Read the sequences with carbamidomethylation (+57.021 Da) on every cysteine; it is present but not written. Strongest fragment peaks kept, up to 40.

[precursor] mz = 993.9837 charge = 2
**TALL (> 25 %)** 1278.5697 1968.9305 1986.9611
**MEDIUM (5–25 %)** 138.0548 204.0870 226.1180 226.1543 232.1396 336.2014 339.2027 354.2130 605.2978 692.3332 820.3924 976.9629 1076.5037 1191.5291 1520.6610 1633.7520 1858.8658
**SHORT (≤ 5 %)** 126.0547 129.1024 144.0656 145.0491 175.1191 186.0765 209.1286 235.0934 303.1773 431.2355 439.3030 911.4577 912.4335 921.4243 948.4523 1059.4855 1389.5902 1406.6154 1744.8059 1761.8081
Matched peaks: 175.1191 = y1 +R | 232.1396 = y2 +G | 303.1773 = y3 +A | 431.2355 = y4 +Q | 605.2978 = y6 +SS | 692.3332 = y7 +S | 820.3924 = y8 +Q | 948.4523 = y9 +Q | 1076.5037 = y10 +Q | 1191.5291 = y11 +D | 1278.5697 = y12 +S | 1406.6154 = y13 +Q | 1520.6610 = y14 +N | 1633.7520 = y15 +I | 1761.8081 = y16 +Q | 1858.8658 = y17 +P | 226.1543 = b2 +KP | 354.2130 = b3 +Q | 911.4577 = b8 | 1059.4855 = y10-NH3 | 1389.5902 = y13-NH3 | 1744.8059 = y16-NH3 | 921.4243 = y17-NH3++ | 209.1286 = b2-NH3 | 336.2014 = b3-H2O | 1986.9611 = precursor | 226.1180 = PQ internal | 339.2027 = PQI internal
What it could be:
* KPQINQSDQQQSSSQAGR [99%]
Modified residues: none; Chemical formula: C78H131N29O32; Monoisotopic mass: 1985.9515 Da; Precursor error: +0.7 ppm; Bond coverage: 16 of 17; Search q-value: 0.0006; Observed mass: 1985.953 Da; Order not fixed by the main ion series: none

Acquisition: Species listed for the study: Spodoptera frugiperda and Trichoplusia ni. Sample details: strain: Sf21; material: cells; extract: tryptic peptides, high pH reversed-phase prefractionated; method: MaxQuant Andromeda peak list, HCD FTMS. The digestion used trypsin. Where isotope peaks gave a fragment's charge, it was converted to its singly charged m/z.